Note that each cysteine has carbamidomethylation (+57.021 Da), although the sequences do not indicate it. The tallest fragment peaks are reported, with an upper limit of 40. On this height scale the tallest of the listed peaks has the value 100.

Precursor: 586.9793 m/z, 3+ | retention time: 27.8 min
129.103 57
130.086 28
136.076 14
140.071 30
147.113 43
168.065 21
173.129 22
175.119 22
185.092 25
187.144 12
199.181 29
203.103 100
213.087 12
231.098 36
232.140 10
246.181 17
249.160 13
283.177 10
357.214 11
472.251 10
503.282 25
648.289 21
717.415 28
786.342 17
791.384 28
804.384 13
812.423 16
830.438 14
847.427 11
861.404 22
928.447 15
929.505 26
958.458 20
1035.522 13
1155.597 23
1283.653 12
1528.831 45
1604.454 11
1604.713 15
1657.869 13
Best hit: TEDSLRKPDTIEQVK
Estimated confidence: 0.99
Formula: C74H127N21O28
Monoisotopic mass: 1757.9159 Da
Precursor mass error: +0.1 ppm
Bonds covered: 7 of 14
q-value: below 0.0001
Organism: Schistosoma mansoni
Neutral mass: 1757.916 Da
Stretches of unproven order: D3-K7, P8-D9, T10-I11, E12-Q13
Fragment matches:
129.103 57 y1-H2O
130.086 28 y1-NH3
136.076 14 ?
140.071 30 ?
147.113 43 y1
168.065 21 ?
173.129 22 ?
175.119 22 ?
185.092 25 ?
187.144 12 ?
199.181 29 ?
203.103 100 a2
213.087 12 b2-H2O
231.098 36 b2
232.140 10 ?
246.181 17 y2
249.160 13 ?
283.177 10 ?
357.214 11 y3-NH3
472.251 10 int DSLR
503.282 25 y4
648.289 21 ?
717.415 28 y6
786.342 17 ?
791.384 28 ?
804.384 13 ?
812.423 16 b7-H2O
830.438 14 b7
847.427 11 ?
861.404 22 ?
928.447 15 ?
929.505 26 ?
958.458 20 ?
1035.522 13 ?
1155.597 23 ?
1283.653 12 ?
1528.831 45 y13
1604.454 11 ?
1604.713 15 ?
1657.869 13 y14

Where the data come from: Sample organism: Schistosoma mansoni. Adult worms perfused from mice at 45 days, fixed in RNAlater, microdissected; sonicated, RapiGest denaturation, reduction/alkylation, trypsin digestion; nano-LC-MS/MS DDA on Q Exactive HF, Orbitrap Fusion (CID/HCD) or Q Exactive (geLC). Experimental condition: material: esophageal fragment; time: adult, 45 days after mouse infection. Proteins were proteolysed with trypsin.